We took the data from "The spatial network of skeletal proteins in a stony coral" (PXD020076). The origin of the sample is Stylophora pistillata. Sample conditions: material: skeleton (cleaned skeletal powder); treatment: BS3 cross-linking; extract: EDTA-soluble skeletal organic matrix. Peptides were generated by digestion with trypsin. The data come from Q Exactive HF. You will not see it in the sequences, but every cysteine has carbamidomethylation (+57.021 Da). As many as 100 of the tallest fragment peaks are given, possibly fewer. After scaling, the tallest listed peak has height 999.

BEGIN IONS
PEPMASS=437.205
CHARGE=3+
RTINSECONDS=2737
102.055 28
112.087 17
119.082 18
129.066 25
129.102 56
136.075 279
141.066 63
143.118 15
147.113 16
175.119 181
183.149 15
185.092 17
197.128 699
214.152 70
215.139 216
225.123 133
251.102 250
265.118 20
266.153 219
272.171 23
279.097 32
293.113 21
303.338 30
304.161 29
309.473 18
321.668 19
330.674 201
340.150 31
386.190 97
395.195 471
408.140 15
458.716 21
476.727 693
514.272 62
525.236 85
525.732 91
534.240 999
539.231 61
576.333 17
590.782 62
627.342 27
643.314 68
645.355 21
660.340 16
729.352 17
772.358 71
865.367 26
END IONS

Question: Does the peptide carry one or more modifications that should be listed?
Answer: None to report.

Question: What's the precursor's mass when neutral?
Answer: 1308.593 Da, the result of (m/z minus 1.00728) times 3.

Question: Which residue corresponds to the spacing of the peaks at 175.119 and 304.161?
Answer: It works out to 129.042, which fits glutamate (E) (residue mass 129.043).

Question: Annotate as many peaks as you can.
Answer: {"175.119": "y_1 +R", "304.161": "y_2 +E", "266.153": "y_4++ +AR", "660.340": "y_5 +E", "330.674": "y_5++", "395.195": "y_6++ +E", "476.727": "y_7++ +Y", "534.240": "y_8++ +D", "590.782": "y_9++ +L", "514.272": "y_4-NH3", "643.314": "y_5-NH3", "321.668": "y_5-H2O++", "772.358": "y_6-NH3", "386.190": "y_6-H2O++", "525.236": "y_8-H2O++", "525.732": "y_8-NH3++", "225.123": "b_2-H2O", "340.150": "b_3-H2O", "102.055": "a_1", "215.139": "a_2", "251.102": "int. DY-CO", "265.118": "int. YE-CO", "279.097": "int. DY", "293.113": "int. YE", "408.140": "int. DYE", "112.087": "imm R-NH3", "136.075": "imm Y"}

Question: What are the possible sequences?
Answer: ELDYEEARER, probability 99%

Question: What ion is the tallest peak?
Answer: The m/z 534.240 peak is y_8++, meaning the last 8 residues (DYEEARER), charge 2+.

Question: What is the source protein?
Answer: Protocadherin fat-like protein (M1SUQ8), residues 135 to 144; it is shared, with other genes numbering 1.

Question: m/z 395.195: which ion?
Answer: The ion observed at m/z 395.195 is y_6++. It represents the last 6 residues (EEARER), charge 2+.

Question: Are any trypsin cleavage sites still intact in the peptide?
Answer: 1 missed: after R8.